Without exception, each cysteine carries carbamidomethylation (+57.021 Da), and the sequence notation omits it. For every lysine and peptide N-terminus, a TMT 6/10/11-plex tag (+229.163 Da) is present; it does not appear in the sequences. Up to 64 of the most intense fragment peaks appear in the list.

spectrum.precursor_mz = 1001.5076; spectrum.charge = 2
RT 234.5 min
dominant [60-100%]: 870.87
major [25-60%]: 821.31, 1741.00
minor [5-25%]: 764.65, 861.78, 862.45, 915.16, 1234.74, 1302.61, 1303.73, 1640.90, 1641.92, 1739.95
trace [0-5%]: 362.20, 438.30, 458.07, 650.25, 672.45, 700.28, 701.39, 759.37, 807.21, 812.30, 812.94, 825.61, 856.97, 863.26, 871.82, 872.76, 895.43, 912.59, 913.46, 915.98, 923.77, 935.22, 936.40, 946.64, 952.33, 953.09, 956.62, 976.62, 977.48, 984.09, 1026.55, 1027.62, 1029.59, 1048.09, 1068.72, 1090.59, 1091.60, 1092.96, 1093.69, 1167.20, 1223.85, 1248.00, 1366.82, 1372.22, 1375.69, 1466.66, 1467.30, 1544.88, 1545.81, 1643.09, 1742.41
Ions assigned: 362.20 y3 +VPF, 912.59 y8, 672.45 b4, 976.62 b7 +SGC, 1090.59 b8 +N, 1302.61 b10 +PD, 1640.90 b13 +PQI, 1739.95 b14 +V, 895.43 y8-NH3, 1641.92 y15-H2O, 913.46 y8 iso1, 977.48 b7 iso1, 1091.60 b8 iso1, 1643.09 y15-H2O iso1
Assignment: ISELSGCNPDPQIVPF
Certainty: 90%
Mods: only the fixed ones
Error: -3.7 ppm
Intensity explained: 18%
Protein: L-2-hydroxyglutarate dehydrogenase, mitochondrial (L2hgdh, D3ZVS2)
Position in protein: 266-281
Measured neutral mass: 2001.001 Da

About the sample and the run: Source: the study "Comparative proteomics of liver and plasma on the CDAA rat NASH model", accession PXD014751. Taxon: Rattus norvegicus. Recorded for this sample: strain: Han Wistar (RjHan:WI); time: 12 weeks on diet; diet: CDAA and CSAA animals mixed in one TMT plex. Digest: trypsin. Instrument: Orbitrap Fusion Lumos, CID. Fragment tolerance: 0.5 m/z.